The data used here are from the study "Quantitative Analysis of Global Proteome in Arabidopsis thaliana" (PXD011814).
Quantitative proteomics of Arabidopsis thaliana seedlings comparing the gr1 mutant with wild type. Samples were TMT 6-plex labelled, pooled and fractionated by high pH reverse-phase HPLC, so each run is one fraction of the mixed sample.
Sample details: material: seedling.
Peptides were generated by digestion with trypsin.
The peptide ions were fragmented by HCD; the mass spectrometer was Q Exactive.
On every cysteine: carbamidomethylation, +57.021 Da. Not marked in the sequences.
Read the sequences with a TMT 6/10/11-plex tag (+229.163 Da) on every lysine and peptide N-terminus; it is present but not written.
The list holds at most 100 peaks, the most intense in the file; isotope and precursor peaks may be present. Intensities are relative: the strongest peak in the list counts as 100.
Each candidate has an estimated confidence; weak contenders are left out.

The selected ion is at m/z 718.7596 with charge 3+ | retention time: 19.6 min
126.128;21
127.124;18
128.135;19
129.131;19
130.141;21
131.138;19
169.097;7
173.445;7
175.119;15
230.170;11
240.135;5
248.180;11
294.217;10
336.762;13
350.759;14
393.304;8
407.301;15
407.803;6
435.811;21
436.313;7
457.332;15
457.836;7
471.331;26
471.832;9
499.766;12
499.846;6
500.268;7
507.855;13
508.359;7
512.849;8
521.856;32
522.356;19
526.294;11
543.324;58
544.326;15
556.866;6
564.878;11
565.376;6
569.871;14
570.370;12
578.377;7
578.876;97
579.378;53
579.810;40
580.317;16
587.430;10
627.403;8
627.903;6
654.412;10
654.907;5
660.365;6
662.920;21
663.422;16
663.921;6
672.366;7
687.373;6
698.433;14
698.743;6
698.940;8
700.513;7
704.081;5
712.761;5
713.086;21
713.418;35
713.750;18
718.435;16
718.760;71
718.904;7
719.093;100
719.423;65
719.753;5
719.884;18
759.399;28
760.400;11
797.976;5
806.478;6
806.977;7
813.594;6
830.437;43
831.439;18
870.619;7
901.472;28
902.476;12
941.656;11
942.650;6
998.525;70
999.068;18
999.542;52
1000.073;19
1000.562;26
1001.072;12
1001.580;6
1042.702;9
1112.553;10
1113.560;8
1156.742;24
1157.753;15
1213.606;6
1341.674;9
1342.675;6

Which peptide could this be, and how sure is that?
KIIGATNPAASEPGTIR (prob. 99%)

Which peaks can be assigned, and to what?
tag reporter 126.128 | tag reporter 127.124 | tag reporter 128.135 | tag reporter 129.131 | tag reporter 130.141 | tag reporter 131.138 | int(PA) 169.097 | y1 175.119 | whole tag 230.170 | int(PAA) 240.135 | b1++ 294.217 | b2++ 350.759 | b3++ 407.301 | b3++ isotope 407.803 | b4++ 435.811 | b4++ isotope 436.313 | b5++ 471.331 | b5++ isotope 471.832 | y10++ 499.766 | y10++ isotope 500.268 | b6-H2O++ 512.849 | b6++ 521.856 | b6++ isotope 522.356 | y5-NH3 526.294 | y5 543.324 | y5 isotope 544.326 | b7-H2O++ 569.871 | b7-H2O++ isotope 570.370 | b7++ 578.876 | b7++ isotope 579.378 | b1 587.430 | b8++ 627.403 | b8++ isotope 627.903 | b9-NH3++ 654.412 | b9-NH3++ isotope 654.907 | b9++ 662.920 | b9++ isotope 663.422 | b9++ 2nd isotope 663.921 | y6 672.366 | b10++ 698.433 | b10++ isotope 698.940 | b2 700.513 | precursor-H2O+++ 712.761 | precursor-NH3+++ 713.086 | precursor-NH3+++ isotope 713.418 | precursor-NH3+++ 2nd isotope 713.750 | precursor+++ 718.760 | precursor+++ isotope 719.093 | precursor+++ 2nd isotope 719.423 | precursor+++ 3rd isotope 719.753 | y7 759.399 | y7 isotope 760.400 | b12++ 806.478 | b12++ isotope 806.977 | b3 813.594 | y8 830.437 | y8 isotope 831.439 | b4 870.619 | y9 901.472 | y9 isotope 902.476 | b5 941.656 | y10 998.525 | b6 1042.702 | b7 1156.742 | b7 isotope 1157.753 | y12 1213.606 | y14 1341.674 | y14 isotope 1342.675

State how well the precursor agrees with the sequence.
The theoretical m/z is 718.7597, which gives an error of -0.2 ppm.

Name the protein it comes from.
Nucleoside diphosphate kinase 1 (NDK1, P39207), residues 86 to 102.